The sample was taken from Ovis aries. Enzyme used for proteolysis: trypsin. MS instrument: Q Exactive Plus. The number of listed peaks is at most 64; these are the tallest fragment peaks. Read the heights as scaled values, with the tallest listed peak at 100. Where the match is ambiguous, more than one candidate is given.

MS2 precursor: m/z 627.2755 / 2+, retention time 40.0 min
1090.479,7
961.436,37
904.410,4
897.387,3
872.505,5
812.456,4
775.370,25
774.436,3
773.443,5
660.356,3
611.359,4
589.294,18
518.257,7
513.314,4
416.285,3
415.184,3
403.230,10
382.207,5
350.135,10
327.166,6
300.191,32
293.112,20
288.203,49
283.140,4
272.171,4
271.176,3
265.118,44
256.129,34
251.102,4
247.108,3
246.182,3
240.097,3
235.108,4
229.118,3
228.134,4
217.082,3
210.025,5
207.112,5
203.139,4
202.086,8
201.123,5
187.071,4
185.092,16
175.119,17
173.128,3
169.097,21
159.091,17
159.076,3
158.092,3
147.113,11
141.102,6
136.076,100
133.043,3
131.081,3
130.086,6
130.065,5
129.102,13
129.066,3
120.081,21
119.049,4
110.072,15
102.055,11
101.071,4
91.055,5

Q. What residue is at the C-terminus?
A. R, arginine.

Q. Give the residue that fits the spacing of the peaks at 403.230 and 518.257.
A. Subtraction gives 115.027, which matches the residue mass of aspartate (D) (115.027).

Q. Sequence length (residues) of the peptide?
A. 10 amino acid residues.

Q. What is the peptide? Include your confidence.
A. YEGEWADDLR
Conf.: almost certain, 99%
Other candidates: none close

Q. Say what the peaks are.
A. immonium E at 102.055; immonium Y at 136.076; y(1)-NH3+ at 158.092; internal EG-CO at 159.076; immonium W at 159.091; y(1)+ at 175.119; internal EG at 187.071; internal DL-CO at 201.123; internal DL at 229.118; a(2)+ at 265.118; y(2)-NH3+ at 271.176; y(2)+ at 288.203; b(2)+ at 293.112; b(3)+ at 350.135; y(3)+ at 403.230; internal ADDL at 415.184; y(4)+ at 518.257; y(5)+ at 589.294; y(6)+ at 775.370; y(7)+ at 904.410; y(8)+ at 961.436; y(9)+ at 1090.479

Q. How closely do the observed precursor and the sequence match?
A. Taking 627.2753 as the calculated m/z, the error equals +0.3 ppm.

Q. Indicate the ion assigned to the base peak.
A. That peak, m/z 136.076, is immonium Y: the immonium ion of tyrosine.

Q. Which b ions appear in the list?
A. b2 and b3.